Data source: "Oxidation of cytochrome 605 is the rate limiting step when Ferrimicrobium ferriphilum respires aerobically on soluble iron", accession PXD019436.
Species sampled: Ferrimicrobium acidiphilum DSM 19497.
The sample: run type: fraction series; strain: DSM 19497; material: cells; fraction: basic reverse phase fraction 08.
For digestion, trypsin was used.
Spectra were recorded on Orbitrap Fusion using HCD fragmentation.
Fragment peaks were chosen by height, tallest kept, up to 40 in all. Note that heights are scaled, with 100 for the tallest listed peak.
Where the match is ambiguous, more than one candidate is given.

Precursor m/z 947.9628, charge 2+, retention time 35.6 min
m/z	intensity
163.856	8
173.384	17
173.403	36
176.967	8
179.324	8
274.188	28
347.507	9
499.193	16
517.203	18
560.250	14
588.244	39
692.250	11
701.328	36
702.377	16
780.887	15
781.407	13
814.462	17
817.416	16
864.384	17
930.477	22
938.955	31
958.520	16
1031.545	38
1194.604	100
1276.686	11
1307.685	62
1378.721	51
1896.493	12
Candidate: EYSHAIYTLDEALDVR
Confidence: confident
Also possible: none
Molecular formula: C84H127N21O29 | Theoretical neutral mass: 1893.9109 Da | Precursor mass error: +0.1 ppm | Intensity explained: 74% | Organism: Ferrimicrobium acidiphilum | Residues whose order the peaks leave open: E1-H4, E11-D14, V15-R16
Fragment assignments:
* 274.188 = y2
* 499.193 = b4-H2O
* 517.203 = b4
* 560.250 = a5
* 588.244 = b5
* 701.328 = b6
* 702.377 = y6
* 817.416 = y7
* 864.384 = b7
* 930.477 = y8
* 938.955 = precursor-H2O 2+
* 1031.545 = y9
* 1194.604 = y10
* 1307.685 = y11
* 1378.721 = y12